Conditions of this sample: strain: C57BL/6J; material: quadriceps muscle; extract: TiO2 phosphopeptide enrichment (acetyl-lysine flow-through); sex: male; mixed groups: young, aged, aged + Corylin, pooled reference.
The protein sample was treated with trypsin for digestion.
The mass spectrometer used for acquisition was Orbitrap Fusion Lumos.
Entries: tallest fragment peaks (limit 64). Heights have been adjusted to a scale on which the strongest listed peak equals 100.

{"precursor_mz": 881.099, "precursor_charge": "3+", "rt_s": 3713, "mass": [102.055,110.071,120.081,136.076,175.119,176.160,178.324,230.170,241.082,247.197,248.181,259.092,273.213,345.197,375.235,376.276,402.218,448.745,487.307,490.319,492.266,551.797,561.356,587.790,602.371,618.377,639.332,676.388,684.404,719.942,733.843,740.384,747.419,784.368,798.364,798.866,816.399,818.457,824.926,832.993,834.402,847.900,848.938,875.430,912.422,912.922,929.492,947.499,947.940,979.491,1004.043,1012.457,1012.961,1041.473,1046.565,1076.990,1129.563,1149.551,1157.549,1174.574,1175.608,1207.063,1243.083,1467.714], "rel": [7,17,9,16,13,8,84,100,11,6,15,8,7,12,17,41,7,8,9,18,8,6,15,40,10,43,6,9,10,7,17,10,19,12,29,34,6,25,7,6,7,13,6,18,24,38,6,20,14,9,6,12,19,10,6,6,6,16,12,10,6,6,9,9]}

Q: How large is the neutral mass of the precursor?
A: From (m/z − 1.00728) × 3 we get 2640.275 Da.

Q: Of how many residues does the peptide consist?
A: Its length is 18 residues.

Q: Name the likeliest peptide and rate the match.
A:
1) (tmt)-N(deam)FFTRYDYEEVEAEGANK(tmt): high

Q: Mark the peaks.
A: 230.170 = intact tag, 618.377 = y4, 376.276 = y1, 587.790 = b7(2+), 912.922 = b12(2+)+i, 798.866 = b10(2+)+i, 798.364 = b10(2+), 818.457 = y6, 912.422 = b12(2+), 947.499 = y7, 747.419 = y5, 1012.961 = b14(2+)+i, 875.430 = p-NH3(3+), 490.319 = y2, 733.843 = b9(2+), 136.076 = Y immonium, 561.356 = y3, 947.940 = b13(2+), 847.900 = b11(2+), 1157.549 = b7-NH3, 1012.457 = b14(2+), 345.197 = b1, 241.082 = internal-EE-H2O, 1174.574 = b7, 740.384 = b4, 1467.714 = y11, 120.081 = F immonium, 492.266 = b2, 448.745 = b5(2+), 259.092 = internal-EE, 102.055 = E immonium, 639.332 = b3, 929.492 = y7-H2O, 1046.565 = y8, 1175.608 = y9

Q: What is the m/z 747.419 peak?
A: Ion: y5. m/z: 747.419. Corresponds to the last 5 residues (EGANK), charge 1+.

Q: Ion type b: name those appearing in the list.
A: b1, b2, b3, b4, b5, b7, b9, b10, b11, b12, b13 and b14.

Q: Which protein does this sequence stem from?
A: Phosphoglucomutase-1 (Pgm1, Q9D0F9), residues 423 to 440.